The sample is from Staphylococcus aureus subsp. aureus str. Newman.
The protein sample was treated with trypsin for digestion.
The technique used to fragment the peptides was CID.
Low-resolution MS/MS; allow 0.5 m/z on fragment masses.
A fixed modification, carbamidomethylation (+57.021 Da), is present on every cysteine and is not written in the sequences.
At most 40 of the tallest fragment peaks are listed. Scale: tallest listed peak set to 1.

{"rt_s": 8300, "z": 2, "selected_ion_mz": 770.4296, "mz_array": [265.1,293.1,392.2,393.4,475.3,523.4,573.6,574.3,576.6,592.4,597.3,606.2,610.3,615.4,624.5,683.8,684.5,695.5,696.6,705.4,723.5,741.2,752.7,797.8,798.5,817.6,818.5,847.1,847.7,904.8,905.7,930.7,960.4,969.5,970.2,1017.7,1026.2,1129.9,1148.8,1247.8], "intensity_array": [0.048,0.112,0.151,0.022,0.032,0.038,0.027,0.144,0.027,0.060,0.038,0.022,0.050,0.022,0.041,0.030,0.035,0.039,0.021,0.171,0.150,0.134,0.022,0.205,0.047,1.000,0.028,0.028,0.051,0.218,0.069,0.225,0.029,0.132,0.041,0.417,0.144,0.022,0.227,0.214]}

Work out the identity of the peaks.
a2	265.1
b2	293.1
b3	392.2
b4	523.4
b5-H2O	592.4
b5	610.3
y11^2	624.5
a6	695.5
b6-H2O	705.4
b6	723.5
y7	817.6
y7 isotope	818.5
y8	930.7
y9	1017.7
y10	1148.8
y11	1247.8

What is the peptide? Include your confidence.
YEVMSIPTLIVFK
Certainty: confident, 99%

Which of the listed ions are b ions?
b2, b3, b4, b5 and b6.

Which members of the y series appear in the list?
y7, y8, y9, y10 and y11.

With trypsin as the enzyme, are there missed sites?
Count: 0.